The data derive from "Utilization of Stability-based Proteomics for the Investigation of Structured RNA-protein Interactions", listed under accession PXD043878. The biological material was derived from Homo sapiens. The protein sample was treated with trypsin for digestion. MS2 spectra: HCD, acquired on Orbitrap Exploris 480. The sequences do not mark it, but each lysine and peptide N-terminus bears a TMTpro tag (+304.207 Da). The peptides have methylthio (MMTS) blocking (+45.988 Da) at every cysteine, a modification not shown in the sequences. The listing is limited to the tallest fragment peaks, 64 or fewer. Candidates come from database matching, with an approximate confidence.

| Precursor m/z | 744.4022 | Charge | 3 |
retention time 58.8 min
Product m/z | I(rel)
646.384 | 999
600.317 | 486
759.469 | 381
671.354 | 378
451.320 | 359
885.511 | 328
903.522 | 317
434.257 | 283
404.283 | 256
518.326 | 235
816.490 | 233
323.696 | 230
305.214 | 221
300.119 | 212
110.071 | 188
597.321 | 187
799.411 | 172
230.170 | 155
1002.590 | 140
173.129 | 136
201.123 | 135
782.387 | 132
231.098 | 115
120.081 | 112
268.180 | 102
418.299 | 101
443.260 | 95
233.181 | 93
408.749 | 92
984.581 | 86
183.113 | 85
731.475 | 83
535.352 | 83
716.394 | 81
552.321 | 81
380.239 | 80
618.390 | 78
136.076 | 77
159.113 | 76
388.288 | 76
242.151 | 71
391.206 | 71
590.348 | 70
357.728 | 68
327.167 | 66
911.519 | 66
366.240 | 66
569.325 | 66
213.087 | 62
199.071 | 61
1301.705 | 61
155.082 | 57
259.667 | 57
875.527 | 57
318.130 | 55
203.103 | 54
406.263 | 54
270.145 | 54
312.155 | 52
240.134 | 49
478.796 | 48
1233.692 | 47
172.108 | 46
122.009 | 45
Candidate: VNQIGSVTESLQACK [90%] / VNQIGSVTESIQACK [5%]
PTMs: only the fixed ones
Calculated monoisotopic mass: 2230.1947 Da
Explained intensity: 65%
Cleavages seen: 11 of 14
Precursor neutral mass: 2230.185 Da
Order not fixed by the main ion series: T8-L11
Interpreted peaks (best match): 173.129 [internal VT-CO] | 183.113 [internal VT-H2O] | 201.123 [internal VT] | 203.103 [internal TE-CO] | 213.087 [internal TE-H2O] | 231.098 [internal TE] | 242.151 [internal QI] | 300.119 [internal TES-H2O] | 305.214 [tag ion] | 318.130 [internal TES] | 404.283 [b1] | 451.320 [y1] | 518.326 [b2] | 600.317 [y2] | 618.390 [a3] | 646.384 [b3] | 671.354 [y3] | 731.475 [a4] | 759.469 [b4] | 782.387 [y4-NH3] | 799.411 [y4] | 816.490 [b5] | 875.527 [a6] | 885.511 [b6-H2O] | 903.522 [b6] | 984.581 [b7-H2O] | 1002.590 [b7] | 1301.705 [b10-H2O]